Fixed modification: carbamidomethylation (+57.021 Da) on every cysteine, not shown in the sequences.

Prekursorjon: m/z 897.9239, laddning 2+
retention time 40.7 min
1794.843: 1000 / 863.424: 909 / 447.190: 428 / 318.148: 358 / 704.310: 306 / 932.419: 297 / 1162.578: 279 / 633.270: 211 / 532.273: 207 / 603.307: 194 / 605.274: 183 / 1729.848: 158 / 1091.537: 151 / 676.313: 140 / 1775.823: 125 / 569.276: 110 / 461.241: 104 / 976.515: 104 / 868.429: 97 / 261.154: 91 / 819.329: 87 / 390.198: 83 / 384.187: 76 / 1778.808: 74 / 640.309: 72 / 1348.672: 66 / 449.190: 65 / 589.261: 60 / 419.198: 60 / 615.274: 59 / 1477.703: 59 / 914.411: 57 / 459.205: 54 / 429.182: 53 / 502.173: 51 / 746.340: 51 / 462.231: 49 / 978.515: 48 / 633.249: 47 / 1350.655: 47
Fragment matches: 261.154 y3 +GGK | 390.198 y4 +E | 461.241 y5 +A | 532.273 y6 +A | 603.307 y7 +A | 863.424 y9 +PY | 976.515 y10 +I | 1091.537 y11 +D | 1162.578 y12 +A | 1348.672 y13 +W | 1477.703 y14 +E | 318.148 b3 +M[Oxidation]GL | 447.190 b4 +E | 633.270 b5 +W | 704.310 b6 +A | 819.329 b7 +D | 932.419 b8 +I | 429.182 b4-H2O | 569.276 b5-CH4SO | 640.309 b6-CH4SO | 914.411 b8-H2O | 419.198 a4 | 605.274 a5 | 676.313 a6 | 1794.843 parent
Likeliest peptide: M[Oxidation]GLEWADIPYAAAEGGK, probability 99%
Chemical formula: C80H119N19O26S
Explained intensity: 84%
Backbone bonds with an ion: 11 of 16
Order taken from the database: M1-L3, P9-Y10, G15-K17

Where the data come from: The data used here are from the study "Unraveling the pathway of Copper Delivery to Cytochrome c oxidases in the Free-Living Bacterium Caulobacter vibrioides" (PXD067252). The sample derives from Caulobacter vibrioides NA1000. The sample: strain: NA1000; material: whole cells. Digestion protease: trypsin. The instrument in this experiment was timsTOF Pro.